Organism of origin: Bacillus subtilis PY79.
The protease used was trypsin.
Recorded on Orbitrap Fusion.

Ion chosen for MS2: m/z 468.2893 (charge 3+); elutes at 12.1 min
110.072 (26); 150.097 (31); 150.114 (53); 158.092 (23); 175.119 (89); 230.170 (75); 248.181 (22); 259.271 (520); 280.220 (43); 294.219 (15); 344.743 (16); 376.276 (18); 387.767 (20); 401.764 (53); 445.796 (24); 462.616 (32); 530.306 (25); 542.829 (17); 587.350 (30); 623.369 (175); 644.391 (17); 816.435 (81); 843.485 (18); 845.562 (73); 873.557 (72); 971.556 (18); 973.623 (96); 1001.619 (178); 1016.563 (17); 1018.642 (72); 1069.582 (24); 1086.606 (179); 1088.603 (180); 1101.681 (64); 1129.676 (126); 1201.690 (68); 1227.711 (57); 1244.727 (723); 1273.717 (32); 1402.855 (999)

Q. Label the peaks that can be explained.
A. 1402.86: precursor | 1001.62: b5 | 1129.68: b6 | 973.62: a5 | 175.12: y1 | 816.44: y7 | 230.17: tag ion | 845.56: a4 | 873.56: b4 | 1101.68: a6 | 401.76: b3(2+) | 462.62: precursor-NH3(3+) | 530.31: y4 | 158.09: y1-NH3 | 344.74: b2(2+) | 294.22: b1(2+)

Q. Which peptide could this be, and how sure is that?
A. (tmt)-K(tmt)TNAQQVR 99%